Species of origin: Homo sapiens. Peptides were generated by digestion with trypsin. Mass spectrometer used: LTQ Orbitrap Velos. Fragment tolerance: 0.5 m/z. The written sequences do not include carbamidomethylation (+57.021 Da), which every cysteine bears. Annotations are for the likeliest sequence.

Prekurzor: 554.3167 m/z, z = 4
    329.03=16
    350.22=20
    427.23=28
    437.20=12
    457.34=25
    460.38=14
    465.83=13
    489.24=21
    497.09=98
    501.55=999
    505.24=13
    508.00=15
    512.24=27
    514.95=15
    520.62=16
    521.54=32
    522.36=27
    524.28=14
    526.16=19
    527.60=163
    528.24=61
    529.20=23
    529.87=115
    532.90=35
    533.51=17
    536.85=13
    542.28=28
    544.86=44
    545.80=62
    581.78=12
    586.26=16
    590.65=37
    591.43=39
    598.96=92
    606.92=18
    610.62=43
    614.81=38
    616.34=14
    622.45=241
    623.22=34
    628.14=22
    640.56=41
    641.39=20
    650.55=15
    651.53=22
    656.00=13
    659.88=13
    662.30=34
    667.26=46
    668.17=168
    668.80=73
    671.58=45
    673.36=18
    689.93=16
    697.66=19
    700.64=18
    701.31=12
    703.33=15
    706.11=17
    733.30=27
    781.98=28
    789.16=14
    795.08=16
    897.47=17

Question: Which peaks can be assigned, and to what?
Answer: y17^3+ (622.45), y18^3+ (668.17), y16^3+ (598.96), y4 (457.34)

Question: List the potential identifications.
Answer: VLHASLQSVVHKEESLGPKR (firm, 99%)

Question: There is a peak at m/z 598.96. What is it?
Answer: m/z 598.96: y16^3+, the last 16 residues (SLQSVVHKEESLGPKR), charge 3+.

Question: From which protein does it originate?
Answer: Exosome complex component RRP42 (EXOSC7, Q15024), residues 265 to 284.

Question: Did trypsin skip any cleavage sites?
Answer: Missed sites: 2, after K12 and K19.

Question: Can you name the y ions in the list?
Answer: y4, y16, y17 and y18.